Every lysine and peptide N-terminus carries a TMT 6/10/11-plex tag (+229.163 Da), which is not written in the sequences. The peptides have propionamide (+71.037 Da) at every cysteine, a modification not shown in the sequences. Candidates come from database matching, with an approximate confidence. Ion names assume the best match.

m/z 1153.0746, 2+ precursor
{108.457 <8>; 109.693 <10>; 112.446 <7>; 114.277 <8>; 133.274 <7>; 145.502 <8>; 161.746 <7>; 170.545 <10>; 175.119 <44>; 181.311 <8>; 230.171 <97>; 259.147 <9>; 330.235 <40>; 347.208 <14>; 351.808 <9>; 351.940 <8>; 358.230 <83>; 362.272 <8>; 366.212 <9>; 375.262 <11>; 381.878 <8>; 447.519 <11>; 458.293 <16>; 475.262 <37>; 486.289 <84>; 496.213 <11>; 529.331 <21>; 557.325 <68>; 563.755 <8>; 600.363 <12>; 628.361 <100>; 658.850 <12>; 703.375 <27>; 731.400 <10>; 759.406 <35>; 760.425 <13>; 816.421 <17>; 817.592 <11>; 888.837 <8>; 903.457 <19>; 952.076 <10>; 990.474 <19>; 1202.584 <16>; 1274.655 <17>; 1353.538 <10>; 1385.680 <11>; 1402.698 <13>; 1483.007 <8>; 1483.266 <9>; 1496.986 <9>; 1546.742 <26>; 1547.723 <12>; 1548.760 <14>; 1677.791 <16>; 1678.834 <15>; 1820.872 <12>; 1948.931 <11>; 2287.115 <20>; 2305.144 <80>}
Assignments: y1 at 175.119 | tag ion at 230.171 | a1 at 330.235 | y3 at 347.208 | b1 at 358.230 | a2 at 458.293 | y4 at 475.262 | b2 at 486.289 | a3 at 529.331 | b3 at 557.325 | b4 at 628.361 | y6 at 703.375 | b5 at 759.406 | b6 at 816.421 | b7 at 903.457 | y9 at 990.474 | b10 at 1202.584 | y12 at 1274.655 | b12-NH3 at 1385.680 | b12 at 1402.698 | y15 at 1546.742 | y16 at 1677.791 | prec at 2305.144
Candidates:
1. QQAAMGSQGNLSAEVEQATR, firm
Modified residues: only the fixed ones
Precursor mass error: +0.7 ppm
Intensity explained: 72%
Cleavages seen: 15 of 19
Measured neutral mass: 2304.135 Da

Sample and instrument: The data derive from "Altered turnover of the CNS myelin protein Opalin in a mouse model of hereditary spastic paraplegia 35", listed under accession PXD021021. The sample comes from Mus musculus. Sample details: material: brain myelin; mixed conditions: wild type and FA2H knockout at 6, 13 and 17 months. Protein cleavage by trypsin. Mass spectrometer: LTQ Orbitrap Velos. Peaks come from MaxQuant's processed lists, in which most multiply charged fragments are given as 1+.